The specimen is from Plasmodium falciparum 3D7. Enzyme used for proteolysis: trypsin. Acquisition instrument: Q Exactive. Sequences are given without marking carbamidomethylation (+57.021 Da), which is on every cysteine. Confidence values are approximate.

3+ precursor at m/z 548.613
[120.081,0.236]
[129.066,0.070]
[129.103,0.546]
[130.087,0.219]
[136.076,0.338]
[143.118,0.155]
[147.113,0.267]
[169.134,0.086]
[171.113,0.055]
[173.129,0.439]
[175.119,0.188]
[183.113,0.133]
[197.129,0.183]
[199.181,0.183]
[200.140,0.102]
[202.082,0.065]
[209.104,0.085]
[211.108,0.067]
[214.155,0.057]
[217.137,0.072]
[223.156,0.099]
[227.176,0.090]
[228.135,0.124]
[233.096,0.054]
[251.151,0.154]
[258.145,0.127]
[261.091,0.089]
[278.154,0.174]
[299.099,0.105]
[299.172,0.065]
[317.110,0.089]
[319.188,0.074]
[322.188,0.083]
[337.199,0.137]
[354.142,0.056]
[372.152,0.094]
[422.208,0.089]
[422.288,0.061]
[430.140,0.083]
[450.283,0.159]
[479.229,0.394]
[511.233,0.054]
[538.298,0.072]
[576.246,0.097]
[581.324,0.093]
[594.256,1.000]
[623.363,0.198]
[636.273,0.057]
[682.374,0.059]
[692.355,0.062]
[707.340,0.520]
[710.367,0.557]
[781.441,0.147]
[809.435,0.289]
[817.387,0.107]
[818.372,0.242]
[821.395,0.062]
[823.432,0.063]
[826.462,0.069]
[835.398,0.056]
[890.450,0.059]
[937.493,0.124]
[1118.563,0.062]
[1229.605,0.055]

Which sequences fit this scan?
KAHIMEVQIN[Deamidated]GGSMK [0.99]

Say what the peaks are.
129.103 → y1-H2O+
130.087 → y1-NH3+
147.113 → y1+
183.113 → b2-NH3+
200.140 → b2+
202.082 → int. GGS
209.104 → int. AH
223.156 → int. HI-CO
228.135 → int. VQ
233.096 → int. ME-CO
251.151 → int. HI
261.091 → int. ME
278.154 → y2+
317.110 → int. N[Deamidated]GGS
319.188 → b3-H2O+
322.188 → int. AHI
337.199 → b3+
422.208 → y4+
422.288 → a4+
450.283 → b4+
479.229 → y5+
511.233 → int. HIME
576.246 → y6-H2O+
581.324 → b5+
594.256 → y6+
682.374 → a6+
692.355 → b6-H2O+
707.340 → y7+
710.367 → b6+
781.441 → a7+
809.435 → b7+
817.387 → y8-H2O+
818.372 → y8-NH3+
835.398 → y8+
937.493 → b8+

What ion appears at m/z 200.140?
For m/z 200.140, the assignment is b2+: the first 2 residues (KA), charge 1+.

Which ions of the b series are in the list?
b2, b3, b4, b5, b6, b7 and b8.